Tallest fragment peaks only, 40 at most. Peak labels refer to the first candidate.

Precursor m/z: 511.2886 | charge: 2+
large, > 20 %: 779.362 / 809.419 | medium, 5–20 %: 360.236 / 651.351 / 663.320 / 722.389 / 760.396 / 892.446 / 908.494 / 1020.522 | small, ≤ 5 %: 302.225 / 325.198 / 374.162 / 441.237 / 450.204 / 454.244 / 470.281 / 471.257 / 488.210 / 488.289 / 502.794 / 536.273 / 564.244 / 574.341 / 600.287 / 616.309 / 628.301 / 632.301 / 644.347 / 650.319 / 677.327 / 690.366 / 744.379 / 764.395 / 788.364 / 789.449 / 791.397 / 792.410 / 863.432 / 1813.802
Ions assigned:
m/z 450.204: int. SAYQ
m/z 471.257: y4-NH3
m/z 488.289: y4
m/z 644.347: b6-H2O
m/z 651.351: y5
m/z 722.389: y6
m/z 791.397: y7-H2O
m/z 792.410: y7-NH3
m/z 809.419: y7
m/z 908.494: y8
Match: LVSAYQNVK - 99%
Modifications: none | Monoisotopic mass: 1020.5604 Da | Precursor mass error: +2.2 ppm | Measured neutral mass: 1020.563 Da

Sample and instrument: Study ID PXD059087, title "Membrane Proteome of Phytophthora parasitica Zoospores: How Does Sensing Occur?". The sample was sourced from Phytophthora nicotianae. The sample: material: zoospore flagella membrane fraction; time: zoospore stage; medium: V8 liquid medium, then 2% water agar for 7 days, zoospores released in water; extract: membrane-enriched (Mem-PER), SDS-PAGE gel band in-gel tryptic digest. Protein digestion was performed with trypsin. The data come from timsTOF Pro.